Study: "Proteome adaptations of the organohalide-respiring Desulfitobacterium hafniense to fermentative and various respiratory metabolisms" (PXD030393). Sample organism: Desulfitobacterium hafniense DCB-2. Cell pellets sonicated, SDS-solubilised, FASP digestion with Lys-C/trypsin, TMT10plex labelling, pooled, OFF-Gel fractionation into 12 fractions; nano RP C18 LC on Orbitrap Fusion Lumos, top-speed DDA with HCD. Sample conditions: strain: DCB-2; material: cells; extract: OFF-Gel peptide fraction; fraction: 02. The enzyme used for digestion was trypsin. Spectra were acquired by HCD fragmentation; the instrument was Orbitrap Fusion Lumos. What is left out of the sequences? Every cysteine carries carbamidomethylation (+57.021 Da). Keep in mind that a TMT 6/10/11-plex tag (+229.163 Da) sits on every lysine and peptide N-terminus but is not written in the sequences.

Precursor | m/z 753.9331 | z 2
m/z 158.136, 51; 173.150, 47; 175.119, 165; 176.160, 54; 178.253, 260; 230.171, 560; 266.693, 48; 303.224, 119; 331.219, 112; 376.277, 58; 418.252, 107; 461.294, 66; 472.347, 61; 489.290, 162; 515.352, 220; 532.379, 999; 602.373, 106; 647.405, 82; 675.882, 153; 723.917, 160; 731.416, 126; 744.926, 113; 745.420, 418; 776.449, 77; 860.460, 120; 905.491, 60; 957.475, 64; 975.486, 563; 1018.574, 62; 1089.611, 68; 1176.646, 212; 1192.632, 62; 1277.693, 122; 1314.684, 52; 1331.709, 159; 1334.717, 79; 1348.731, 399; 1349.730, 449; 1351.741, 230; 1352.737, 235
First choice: TSALEEDKR
Posterior probability: 0.99
Calculated monoisotopic mass: 1505.8455 Da | Precursor mass error: +4.1 ppm | Share of listed intensity explained: 63% | Bond coverage: 8 of 8 | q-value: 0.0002 | Protein's organism: Desulfitobacterium hafniense | Observed mass: 1505.852 Da | Stretches of unproven order: none
Fragment matches:
m/z 158.136, 51 (unknown); 173.150, 47 (unknown); 175.119, 165 (y1); 176.160, 54 (unknown); 178.253, 260 (unknown); 230.171, 560 (intact tag); 266.693, 48 (unknown); 303.224, 119 (a1); 331.219, 112 (b1); 376.277, 58 (unknown); 418.252, 107 (b2); 461.294, 66 (a3); 472.347, 61 (unknown); 489.290, 162 (b3); 515.352, 220 (y2-NH3); 532.379, 999 (y2); 602.373, 106 (b4); 647.405, 82 (y3); 675.882, 153 (unknown); 723.917, 160 (unknown); 731.416, 126 (b5); 744.926, 113 (p-H2O++); 745.420, 418 (p-NH3++); 776.449, 77 (y4); 860.460, 120 (b6); 905.491, 60 (y5); 957.475, 64 (b7-H2O); 975.486, 563 (b7); 1018.574, 62 (y6); 1089.611, 68 (y7); 1176.646, 212 (y8); 1192.632, 62 (unknown); 1277.693, 122 (unknown); 1314.684, 52 (unknown); 1331.709, 159 (unknown); 1334.717, 79 (unknown); 1348.731, 399 (unknown); 1349.730, 449 (unknown); 1351.741, 230 (unknown); 1352.737, 235 (unknown)